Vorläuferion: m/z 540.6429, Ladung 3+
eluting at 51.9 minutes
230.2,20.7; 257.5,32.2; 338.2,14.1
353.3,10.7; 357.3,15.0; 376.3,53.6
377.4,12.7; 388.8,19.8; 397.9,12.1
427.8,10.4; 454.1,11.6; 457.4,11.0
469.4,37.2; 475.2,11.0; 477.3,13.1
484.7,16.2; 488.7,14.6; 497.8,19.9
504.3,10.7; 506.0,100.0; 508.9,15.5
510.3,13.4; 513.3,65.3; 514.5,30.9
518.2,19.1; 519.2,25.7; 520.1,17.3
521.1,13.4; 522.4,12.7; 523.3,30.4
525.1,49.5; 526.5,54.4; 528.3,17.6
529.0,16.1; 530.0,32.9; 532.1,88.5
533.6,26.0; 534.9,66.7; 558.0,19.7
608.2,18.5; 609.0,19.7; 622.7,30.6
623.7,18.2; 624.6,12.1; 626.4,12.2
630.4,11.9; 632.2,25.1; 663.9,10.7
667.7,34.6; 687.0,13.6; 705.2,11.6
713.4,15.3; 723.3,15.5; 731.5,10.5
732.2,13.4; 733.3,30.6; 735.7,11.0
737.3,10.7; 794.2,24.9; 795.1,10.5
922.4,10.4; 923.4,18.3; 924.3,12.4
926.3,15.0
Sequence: [TMT6plex]-DYNTALSLHK[TMT6plex]
Probability correct: 99%
Mods: a TMT 6/10/11-plex tag on the N-terminus and a TMT 6/10/11-plex tag on K10 | Formula: C67[13C]8H120N16[15N]2O21 | Theoretical neutral mass: 1618.9085 Da | Mass error: -1.0 ppm | Backbone bonds with an ion: 6 of 9 | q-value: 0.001 | Organism: Homo sapiens | Measured neutral mass: 1618.907 Da
Fragment assignments: 376.3 y1; 513.3 y2; 257.5 y2 2+; 626.4 y3; 713.4 y4; 723.3 b4; 397.9 b5 2+; 497.8 b7 2+; 622.7 b9 2+; 534.9 prec-H2O 3+; 377.4 y1 M+1

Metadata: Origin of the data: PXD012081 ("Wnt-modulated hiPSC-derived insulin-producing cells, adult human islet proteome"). Derived from Homo sapiens. Recorded for this sample: run type: fraction series; material: hiPSC-derived pancreatic endocrine cells and adult pancreatic islets (mixed in TMT pool); extract: basic pH reversed-phase peptide fraction. Digestion was done with trypsin. The spectra come from Orbitrap Fusion, and fragmentation was by CID. Expect fragment mass errors of up to 0.5 m/z.